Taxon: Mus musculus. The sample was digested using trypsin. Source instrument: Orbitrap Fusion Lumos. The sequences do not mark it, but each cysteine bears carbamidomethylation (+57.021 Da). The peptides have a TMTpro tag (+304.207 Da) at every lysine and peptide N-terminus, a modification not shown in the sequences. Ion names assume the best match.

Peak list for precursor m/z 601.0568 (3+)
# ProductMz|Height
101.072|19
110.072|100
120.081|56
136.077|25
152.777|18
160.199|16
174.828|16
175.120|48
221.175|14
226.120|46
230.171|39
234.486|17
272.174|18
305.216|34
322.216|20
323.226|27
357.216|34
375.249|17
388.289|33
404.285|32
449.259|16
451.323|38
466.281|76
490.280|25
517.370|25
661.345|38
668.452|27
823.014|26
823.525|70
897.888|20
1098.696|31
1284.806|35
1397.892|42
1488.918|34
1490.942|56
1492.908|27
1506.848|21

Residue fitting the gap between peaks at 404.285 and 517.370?
The gap is 113.085, which matches leucine or isoleucine (L/I), residue mass 113.084.

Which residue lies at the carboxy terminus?
R = arginine.

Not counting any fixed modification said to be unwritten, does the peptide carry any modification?
The answer is no.

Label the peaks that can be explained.
y(1) +R = 175.120, y(2) +P = 272.174, y(4) +PP = 466.281, y(7) +TVK = 1098.696, y(9) +SV = 1284.806, y(10) +I = 1397.892, b(1) +V = 404.285, b(2) +I = 517.370, b(7) 2+ = 668.452, y(4)-NH3 = 449.259, tag ion = 305.216

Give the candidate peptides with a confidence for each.
1. VISVTVKPPPR, 0.99

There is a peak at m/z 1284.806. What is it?
m/z 1284.806 is assigned as y(9), that is, the last 9 residues (SVTVKPPPR), charge 1+.